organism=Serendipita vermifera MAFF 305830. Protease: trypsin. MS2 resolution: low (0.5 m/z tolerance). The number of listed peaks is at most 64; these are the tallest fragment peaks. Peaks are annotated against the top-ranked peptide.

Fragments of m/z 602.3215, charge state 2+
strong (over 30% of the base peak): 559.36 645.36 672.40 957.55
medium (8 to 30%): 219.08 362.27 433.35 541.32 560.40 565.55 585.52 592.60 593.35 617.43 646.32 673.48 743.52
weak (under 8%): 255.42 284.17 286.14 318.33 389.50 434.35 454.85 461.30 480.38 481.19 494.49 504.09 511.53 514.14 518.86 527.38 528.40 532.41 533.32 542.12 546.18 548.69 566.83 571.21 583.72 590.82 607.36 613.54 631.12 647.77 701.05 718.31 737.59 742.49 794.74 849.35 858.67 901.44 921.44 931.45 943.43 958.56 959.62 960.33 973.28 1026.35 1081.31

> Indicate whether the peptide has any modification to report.
The answer is no.

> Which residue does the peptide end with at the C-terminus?
It is lysine (K).

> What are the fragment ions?
559.36 = y5, 672.40 = y6, 743.52 = y7, 957.55 = y9, 362.27 = b3, 461.30 = b4, 532.41 = b5, 645.36 = b6, 742.49 = b7, 541.32 = y5-H2O, 219.08 = a2, 433.35 = a4, 617.43 = a6, 593.35 = parent-H2O++, 560.40 = y5 13C, 646.32 = b6 13C, 673.48 = y6 13C, 958.56 = y9 13C

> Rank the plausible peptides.
FVDVAIPSNNK [near certain]

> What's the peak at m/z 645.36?
Peak at m/z 645.36, assigned b6: the first 6 residues (FVDVAI), charge 1+.

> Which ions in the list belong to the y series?
y5, y6, y7 and y9.

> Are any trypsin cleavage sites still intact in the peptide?
No site was missed.